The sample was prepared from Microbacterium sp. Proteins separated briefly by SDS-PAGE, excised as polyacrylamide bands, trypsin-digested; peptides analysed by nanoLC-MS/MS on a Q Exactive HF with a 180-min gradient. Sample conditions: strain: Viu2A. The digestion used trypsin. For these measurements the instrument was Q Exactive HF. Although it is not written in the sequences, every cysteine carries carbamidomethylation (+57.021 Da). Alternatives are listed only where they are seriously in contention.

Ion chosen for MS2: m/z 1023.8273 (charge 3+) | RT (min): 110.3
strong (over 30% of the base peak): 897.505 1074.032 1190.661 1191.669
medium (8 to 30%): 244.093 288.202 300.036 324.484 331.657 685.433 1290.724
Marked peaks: y2 at 288.202 | y6 at 685.433 | y8 at 897.505 | y11 at 1190.661 | b3 at 244.093 | y11 13C at 1191.669
Proposed peptide: DAGADYFLAPAANCDEVVGHVPDGLQVIR
Certainty: 60%
Alternatives: anything else [40%]